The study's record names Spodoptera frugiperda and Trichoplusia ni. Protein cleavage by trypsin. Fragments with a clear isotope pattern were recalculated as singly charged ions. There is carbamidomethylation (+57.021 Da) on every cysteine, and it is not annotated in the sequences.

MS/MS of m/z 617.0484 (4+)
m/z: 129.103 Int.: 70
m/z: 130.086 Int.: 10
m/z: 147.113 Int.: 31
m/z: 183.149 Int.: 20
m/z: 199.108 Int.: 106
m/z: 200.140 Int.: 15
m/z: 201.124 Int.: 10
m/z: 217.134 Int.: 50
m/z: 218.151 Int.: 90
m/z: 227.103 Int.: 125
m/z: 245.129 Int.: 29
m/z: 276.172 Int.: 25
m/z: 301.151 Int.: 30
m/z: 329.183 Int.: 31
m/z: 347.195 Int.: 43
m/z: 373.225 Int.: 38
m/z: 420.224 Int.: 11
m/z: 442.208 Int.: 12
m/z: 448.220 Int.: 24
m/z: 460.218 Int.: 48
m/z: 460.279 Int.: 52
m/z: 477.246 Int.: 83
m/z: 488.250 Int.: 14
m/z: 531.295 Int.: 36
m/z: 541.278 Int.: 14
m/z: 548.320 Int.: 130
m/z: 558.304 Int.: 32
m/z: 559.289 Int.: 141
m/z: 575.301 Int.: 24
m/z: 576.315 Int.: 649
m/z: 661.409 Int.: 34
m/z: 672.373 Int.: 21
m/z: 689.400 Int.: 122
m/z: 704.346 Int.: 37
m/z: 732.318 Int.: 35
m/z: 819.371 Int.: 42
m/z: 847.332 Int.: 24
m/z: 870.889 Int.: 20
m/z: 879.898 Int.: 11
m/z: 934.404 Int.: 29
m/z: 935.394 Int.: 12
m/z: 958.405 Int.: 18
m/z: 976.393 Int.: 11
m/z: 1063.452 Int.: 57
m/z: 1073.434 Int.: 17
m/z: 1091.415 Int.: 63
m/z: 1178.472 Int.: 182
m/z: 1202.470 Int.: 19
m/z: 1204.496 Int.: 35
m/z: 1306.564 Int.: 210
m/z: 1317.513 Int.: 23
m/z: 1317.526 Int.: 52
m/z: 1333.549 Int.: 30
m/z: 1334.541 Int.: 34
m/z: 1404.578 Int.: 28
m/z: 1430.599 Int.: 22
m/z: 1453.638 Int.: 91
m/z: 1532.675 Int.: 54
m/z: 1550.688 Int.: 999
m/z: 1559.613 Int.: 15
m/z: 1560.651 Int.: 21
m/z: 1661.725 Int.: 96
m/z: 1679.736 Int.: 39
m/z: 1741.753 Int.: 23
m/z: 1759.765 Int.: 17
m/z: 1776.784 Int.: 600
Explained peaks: y1 (147.113), y2 (218.151), y3 (347.195), y4 (460.279), y5 (575.301), y6 (704.346), y7 (819.371), y8 (934.404), y9 (1063.452), y10 (1178.472), y11 (1306.564), y12 (1453.638), y13 (1550.688), y14 (1679.736), y15 (1776.784), b2 (276.172), b4 (477.246), b5 (576.315), b6 (689.400), y1-H2O (129.103), y1-NH3 (130.086), y2-H2O (200.140), y2-NH3 (201.124), y3-H2O (329.183), y13-H2O (1532.675), y14-H2O (1661.725), y15-NH3 (1759.765), y15-H2O^2 (879.898), b4-NH3 (460.218), b5-H2O (558.304), b5-NH3 (559.289), b6-NH3 (672.373), a5 (548.320), a6 (661.409), internal PE-CO (199.108), internal PF-CO (217.134), internal PE (227.103), internal PF (245.129), internal SNV (301.151), internal PFK (373.225), internal FSNV (448.220), internal PFKD (488.250), internal PFKDED (732.318)
Candidate: KFSNVIPEPFKDEDDEDIEAK
Confidence: high
Other contenders: none
Modified residues: none
Chemical formula: C109H165N25O40
Explained intensity: 89%
Bonds covered: 18 of 20
Protein match: 25S rRNA (Cytosine-C(5))-methyltransferase nop2 (LOC113505801, A0A7E5WUC3)
Residues: 624-644
Taxon: Trichoplusia ni
Residues the ladder does not order: K1-F2, S3-N4